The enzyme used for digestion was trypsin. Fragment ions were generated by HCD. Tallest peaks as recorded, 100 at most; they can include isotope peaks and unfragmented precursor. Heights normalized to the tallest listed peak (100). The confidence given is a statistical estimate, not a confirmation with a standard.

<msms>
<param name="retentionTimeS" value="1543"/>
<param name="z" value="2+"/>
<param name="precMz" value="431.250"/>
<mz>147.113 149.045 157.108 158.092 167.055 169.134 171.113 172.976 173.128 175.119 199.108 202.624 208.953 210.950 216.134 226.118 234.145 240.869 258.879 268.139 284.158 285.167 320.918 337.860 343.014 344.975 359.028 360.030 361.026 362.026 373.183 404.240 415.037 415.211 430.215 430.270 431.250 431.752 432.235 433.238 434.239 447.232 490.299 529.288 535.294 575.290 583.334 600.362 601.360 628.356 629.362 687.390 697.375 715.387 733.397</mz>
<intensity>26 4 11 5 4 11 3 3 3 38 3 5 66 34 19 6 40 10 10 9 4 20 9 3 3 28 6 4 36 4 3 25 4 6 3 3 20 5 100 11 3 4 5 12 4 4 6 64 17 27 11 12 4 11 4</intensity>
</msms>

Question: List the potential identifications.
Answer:
  RQFPVSK	strong, 95%

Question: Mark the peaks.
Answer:
y1	147.11
y2-H2O	216.13
y2	234.15
b2-NH3	268.14
int(PVS)	284.16
b2	285.17
a3	404.24
b3-NH3	415.21
precursor(2+)	431.25
precursor(2+) iso1	431.75
b4	529.29
a5	600.36
a5 iso1	601.36
b5	628.36
b5 iso1	629.36
a6	687.39
b6-H2O	697.38
b6	715.39

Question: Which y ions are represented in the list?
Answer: y1 and y2.

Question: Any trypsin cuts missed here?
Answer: Number missed: 1, directly after R1.

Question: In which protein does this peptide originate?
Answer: Tissue alpha-L-fucosidase (FUCA2, A0A9L0RV42), residues 263 to 269; the same sequence is also encoded elsewhere (other genes: 1).